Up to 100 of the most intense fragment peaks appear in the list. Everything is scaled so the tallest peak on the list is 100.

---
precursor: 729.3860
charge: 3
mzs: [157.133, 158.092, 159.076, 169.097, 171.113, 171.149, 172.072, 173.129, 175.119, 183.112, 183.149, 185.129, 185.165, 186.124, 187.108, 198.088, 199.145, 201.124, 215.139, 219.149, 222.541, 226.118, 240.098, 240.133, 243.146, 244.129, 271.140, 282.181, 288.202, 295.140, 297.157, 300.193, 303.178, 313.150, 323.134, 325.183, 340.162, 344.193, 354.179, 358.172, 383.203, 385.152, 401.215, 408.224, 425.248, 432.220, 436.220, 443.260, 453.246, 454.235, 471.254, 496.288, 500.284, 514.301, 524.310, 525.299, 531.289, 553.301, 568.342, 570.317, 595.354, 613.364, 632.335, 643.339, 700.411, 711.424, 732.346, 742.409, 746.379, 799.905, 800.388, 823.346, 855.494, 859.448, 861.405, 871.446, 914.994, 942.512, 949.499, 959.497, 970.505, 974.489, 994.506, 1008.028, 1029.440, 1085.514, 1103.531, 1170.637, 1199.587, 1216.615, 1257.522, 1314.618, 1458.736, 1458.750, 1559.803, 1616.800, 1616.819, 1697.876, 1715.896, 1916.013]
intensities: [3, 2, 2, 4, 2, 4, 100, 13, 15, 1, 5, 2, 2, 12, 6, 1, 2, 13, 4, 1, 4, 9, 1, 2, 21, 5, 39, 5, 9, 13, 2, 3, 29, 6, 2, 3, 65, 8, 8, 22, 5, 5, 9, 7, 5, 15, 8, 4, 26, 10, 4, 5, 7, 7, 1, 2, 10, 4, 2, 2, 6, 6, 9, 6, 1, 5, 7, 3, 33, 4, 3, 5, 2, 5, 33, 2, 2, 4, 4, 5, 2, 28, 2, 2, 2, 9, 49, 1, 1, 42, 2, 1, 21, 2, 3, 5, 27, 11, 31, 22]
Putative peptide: [+57.0215]-GGVSIVGTGGKIEIDNTVEQR - likely, 75%
Precursor neutral mass: 2185.136 Da
Peak assignments: 158.092 y1-NH3; 159.076 internal-GT; 169.097 internal-VS-H2O; 172.072 b2; 173.129 internal-SI-CO; 175.119 y1; 183.112 internal-SI-H2O; 186.124 internal-GK; 187.108 internal-VS; 201.124 internal-SI; 226.118 internal-GVS-H2O; 243.146 a3; 244.129 internal-GVS; 271.140 b3; 282.181 internal-VSI-H2O; 300.193 internal-VSI; 303.178 y2; 340.162 b4-H2O; 344.193 internal-TGGK; 358.172 b4; 432.220 y3; 443.260 a5; 453.246 b5-H2O; 471.254 b5; 531.289 y4; 632.335 y5; 746.379 y6; 799.905 y15-H2O(2+); 861.405 y7; 914.994 y17(2+); 949.499 y18-H2O(2+); 974.489 y8; 1085.514 y9-H2O; 1103.531 y9; 1199.587 y10-NH3; 1216.615 y10; 1458.750 y13; 1559.803 y14; 1616.819 y15; 1697.876 y16-H2O; 1715.896 y16; 1916.013 y18

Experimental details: Sample from Verticillium dahliae JR2. Experimental condition: strain: JR2; material: mycelium; medium: potato dextrose medium; time: 5 days growth; extract: GFP-Trap pull-down eluate. Protease for the digest: trypsin. The experiment used Q Exactive HF as its mass spectrometer. The software merged each recognised isotope cluster into one peak at charge 1.